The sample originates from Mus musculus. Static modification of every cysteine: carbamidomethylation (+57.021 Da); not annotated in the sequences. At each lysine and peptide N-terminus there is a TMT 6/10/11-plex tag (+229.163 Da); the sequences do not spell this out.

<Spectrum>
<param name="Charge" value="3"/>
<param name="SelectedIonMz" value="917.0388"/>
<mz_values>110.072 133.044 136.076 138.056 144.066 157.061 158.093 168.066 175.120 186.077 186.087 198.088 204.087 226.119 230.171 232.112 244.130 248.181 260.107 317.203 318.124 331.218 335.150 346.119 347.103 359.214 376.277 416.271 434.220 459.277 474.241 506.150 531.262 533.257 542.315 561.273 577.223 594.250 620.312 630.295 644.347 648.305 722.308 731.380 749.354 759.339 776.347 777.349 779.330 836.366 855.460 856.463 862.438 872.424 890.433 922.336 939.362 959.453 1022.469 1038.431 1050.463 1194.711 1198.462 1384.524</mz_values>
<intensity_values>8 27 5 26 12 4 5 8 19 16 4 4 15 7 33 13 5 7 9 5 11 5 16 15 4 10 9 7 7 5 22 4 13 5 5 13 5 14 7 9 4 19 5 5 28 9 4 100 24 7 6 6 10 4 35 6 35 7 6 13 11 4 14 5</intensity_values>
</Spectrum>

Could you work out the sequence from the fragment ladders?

In neutral form, the 3+ precursor at m/z 917.0388 has a mass of 2748.095 Da.

From a start of water plus a proton (19.018), the y ions read from the C-terminal end:
y1 175.120: +156.102 = R
y2 335.150: +160.030 = C(+57.02)
y3 434.220: +99.070 = V
y4 594.250: +160.030 = C(+57.02)
y5 722.308: +128.058 = Q
y6 779.330: +57.022 = G
y7 939.362: +160.032 = C(+57.02)
y8 1038.431: +99.069 = V
y9 1198.462: +160.031 = C(+57.02)
y? 1384.524: +186.062 = a gap that fits W, or A + D, or E + G (order open)
Mass difference, last y ion to MH+: 1364.58 = unidentified residues

b ladder (N-terminus first), start = proton (1.007):
b1 359.214: +358.207 = E with the terminal +229.16
b2 474.241: +115.027 = a gap consistent with D
b3 561.273: +87.032 = S
b4 648.305: +87.032 = S
b5 777.349: +129.044 = E
b6 890.433: +113.084 = L/I
b7 1050.463: +160.030 = C(+57.02)

Across the two ladders, b 1050.463 to the complement of y 1384.524: 315.12 = a gap that fits E + W (order open)

The steps fix E(115.027 Da)SSELC(315.12 Da)(186.062 Da)CVCGQCVCR, where a mass stands for residues that they leave open. L stands for leucine or isoleucine, which have the same mass.

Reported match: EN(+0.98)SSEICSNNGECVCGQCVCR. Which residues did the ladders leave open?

N(+0.98) accounts for the 115.027 gap (calc. 115.027).
SNN accounts for the 315.12 gap (calc. 315.118).
GE accounts for the 186.062 gap (calc. 186.064).
The peptide's calculated mass is 2748.087 Da.

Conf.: 0.99
Identified fragments: 133.044 immonium C(cam); 158.093 y1-17; 175.120 y1; 186.087 GQ internal; 230.171 tag ion; 232.112 CV-28 internal; 260.107 CV internal; 318.124 y2-17; 331.218 a1; 335.150 y2; 346.119 CGQ internal; 347.103 GEC internal; 359.214 b1; 434.220 y3; 474.241 b2; 506.150 CGQC internal; 561.273 b3; 577.223 y4-17; 594.250 y4; 620.312 a4; 630.295 b4-18; 648.305 b4; 722.308 y5; 749.354 a5; 759.339 b5-18; 777.349 b5; 779.330 y6; 862.438 a6; 872.424 b6-18; 890.433 b6; 922.336 y7-17; 939.362 y7; 1022.469 a7; 1038.431 y8; 1050.463 b7; 1198.462 y9; 1384.524 y11